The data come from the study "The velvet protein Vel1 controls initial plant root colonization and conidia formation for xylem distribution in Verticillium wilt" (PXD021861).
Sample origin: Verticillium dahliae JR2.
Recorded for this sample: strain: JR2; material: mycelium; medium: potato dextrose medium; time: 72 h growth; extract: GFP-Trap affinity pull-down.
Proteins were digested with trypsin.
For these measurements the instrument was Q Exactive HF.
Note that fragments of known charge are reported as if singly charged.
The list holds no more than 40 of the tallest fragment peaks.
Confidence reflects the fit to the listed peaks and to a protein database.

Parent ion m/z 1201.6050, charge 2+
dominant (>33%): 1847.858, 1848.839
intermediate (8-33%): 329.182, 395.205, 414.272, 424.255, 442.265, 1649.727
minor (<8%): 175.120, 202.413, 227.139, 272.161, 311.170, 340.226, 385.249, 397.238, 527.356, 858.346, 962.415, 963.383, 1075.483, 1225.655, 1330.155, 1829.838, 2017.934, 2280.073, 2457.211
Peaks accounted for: 175.120 y1; 395.205 y3; 962.415 y7; 1075.483 y8; 1649.727 y14; 1847.858 y16; 2017.934 y18; 272.161 b3; 385.249 b4; 442.265 b5; 858.346 y6-NH3; 1829.838 y16-H2O; 424.255 b5-H2O; 414.272 a5
Best match: SALLGIPTPAFSTALSW(diox)FDGYR
Estimated confidence: 40%
Alternatives: something unlisted (prob. 60%)
Neutral mass: 2401.195 Da